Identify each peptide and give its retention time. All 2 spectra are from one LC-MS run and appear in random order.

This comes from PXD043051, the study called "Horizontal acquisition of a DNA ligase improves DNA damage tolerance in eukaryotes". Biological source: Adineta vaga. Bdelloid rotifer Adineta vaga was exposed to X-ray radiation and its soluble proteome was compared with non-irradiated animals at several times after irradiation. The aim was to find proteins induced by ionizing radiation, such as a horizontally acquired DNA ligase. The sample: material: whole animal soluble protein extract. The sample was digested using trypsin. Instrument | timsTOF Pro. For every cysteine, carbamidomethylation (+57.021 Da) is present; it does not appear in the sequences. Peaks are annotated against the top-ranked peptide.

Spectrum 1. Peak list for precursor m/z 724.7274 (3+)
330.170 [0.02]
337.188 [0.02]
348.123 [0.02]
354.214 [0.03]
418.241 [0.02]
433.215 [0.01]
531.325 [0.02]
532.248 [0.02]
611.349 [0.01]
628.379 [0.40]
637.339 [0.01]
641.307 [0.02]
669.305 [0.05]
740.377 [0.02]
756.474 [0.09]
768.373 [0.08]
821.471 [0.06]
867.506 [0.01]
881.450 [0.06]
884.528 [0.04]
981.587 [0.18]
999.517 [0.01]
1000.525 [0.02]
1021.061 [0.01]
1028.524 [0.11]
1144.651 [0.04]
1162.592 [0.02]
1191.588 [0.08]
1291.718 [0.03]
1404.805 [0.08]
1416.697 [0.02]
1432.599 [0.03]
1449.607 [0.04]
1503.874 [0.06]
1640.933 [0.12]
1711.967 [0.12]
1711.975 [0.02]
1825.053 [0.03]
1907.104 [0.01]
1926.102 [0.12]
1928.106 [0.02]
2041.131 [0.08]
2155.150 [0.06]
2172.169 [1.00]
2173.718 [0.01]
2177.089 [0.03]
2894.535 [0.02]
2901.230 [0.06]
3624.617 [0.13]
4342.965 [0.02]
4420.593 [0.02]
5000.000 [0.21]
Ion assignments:
ion	m/z
y4+	418.241
y5+	531.325
y6+	628.379
y7+	756.474
y8+	884.528
y9+	981.587
y10+	1144.651
y11+	1291.718
y12+	1404.805
y13+	1503.874
y14+	1640.933
y15+	1711.967
y16+	1825.053
y17+	1926.102
y18+	2041.131
y18++	1021.061
b3+	348.123
b5+	532.248
b6+	669.305
b7+	768.373
b8+	881.450
b9+	1028.524
b10+	1191.588
b12+	1416.697
y6-NH3+	611.349
y8-NH3+	867.506
a6+	641.307
a7+	740.377
a9+	1000.525
parent+	2172.169
internal-PQK	354.214
Proposed peptides: {"MDTLAHVLFYPQKPLAATR": "99%"}
Retention time: 63.8 min

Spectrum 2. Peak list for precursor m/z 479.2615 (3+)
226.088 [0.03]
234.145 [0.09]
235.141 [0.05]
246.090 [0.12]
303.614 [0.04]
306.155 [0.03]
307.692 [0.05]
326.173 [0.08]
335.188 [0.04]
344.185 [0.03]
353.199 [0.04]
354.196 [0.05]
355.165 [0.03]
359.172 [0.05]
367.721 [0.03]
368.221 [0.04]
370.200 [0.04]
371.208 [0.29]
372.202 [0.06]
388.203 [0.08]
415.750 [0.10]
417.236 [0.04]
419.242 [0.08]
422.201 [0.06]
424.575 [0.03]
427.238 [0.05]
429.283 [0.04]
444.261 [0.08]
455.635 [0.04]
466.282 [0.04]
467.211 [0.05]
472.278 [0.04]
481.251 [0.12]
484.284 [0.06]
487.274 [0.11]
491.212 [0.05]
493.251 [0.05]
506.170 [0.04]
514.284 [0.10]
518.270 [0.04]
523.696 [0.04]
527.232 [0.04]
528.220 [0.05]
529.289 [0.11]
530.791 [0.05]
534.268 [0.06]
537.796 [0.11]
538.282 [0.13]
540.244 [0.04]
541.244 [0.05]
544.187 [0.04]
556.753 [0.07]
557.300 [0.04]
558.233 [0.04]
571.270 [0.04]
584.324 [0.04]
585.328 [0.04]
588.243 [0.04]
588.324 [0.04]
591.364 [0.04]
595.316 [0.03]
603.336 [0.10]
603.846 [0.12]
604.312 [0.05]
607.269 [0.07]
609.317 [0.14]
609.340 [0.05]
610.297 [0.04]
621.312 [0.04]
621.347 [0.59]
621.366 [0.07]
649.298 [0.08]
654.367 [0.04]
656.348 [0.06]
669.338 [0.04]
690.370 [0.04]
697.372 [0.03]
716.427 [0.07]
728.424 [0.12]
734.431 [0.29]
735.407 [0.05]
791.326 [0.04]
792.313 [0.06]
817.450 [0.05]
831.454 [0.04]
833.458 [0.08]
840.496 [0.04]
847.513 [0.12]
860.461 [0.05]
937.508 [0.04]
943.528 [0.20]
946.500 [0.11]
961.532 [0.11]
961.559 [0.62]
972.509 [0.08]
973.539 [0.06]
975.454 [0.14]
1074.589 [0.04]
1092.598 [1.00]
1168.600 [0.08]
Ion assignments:
ion	m/z
y2+	234.145
y3+	371.208
y4+	484.284
y5+	621.347
y6+	734.431
y6++	367.721
y7+	847.513
y8+	961.559
y9+	1092.598
y10++	603.336
b3+	344.185
y3-H2O+	353.199
y4-H2O+	466.282
y5-NH3+	604.312
y6-H2O+	716.427
y7-NH3++	415.750
y8-H2O++	472.278
y9-H2O+	1074.589
y9-H2O++	537.796
y9-NH3++	538.282
b3-H2O+	326.173
internal-MN	246.090
Proposed peptides: {"ETLMNLLHLHSK": "99%"}
Retention time: 51.8 min